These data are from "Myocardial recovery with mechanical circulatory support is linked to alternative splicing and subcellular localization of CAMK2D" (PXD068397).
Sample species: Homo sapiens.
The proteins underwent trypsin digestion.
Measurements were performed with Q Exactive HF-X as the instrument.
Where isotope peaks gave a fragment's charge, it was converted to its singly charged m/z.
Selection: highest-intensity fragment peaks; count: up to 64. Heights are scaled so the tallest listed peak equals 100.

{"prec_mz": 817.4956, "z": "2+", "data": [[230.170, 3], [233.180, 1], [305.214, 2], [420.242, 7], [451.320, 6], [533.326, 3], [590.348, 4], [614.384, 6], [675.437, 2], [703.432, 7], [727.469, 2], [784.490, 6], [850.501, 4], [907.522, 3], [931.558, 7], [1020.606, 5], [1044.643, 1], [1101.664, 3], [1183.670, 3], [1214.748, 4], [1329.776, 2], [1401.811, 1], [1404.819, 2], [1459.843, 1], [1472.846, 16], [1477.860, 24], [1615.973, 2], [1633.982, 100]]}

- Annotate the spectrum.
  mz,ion
451.320,y1
614.384,y2
727.469,y3
784.490,y4
931.558,y5
1044.643,y6
1101.664,y7
1214.748,y8
420.242,b1
533.326,b2
590.348,b3
703.432,b4
850.501,b5
907.522,b6
1020.606,b7
1183.670,b8
675.437,a4
1633.982,prec
305.214,intact tag

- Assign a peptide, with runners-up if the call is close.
  1. [TMTpro]-DLGIFGLYK[TMTpro] | 0.99

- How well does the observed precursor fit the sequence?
  The error is +1.8 ppm relative to the theoretical m/z of 817.4941.

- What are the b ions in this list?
  b1, b2, b3, b4, b5, b6, b7 and b8.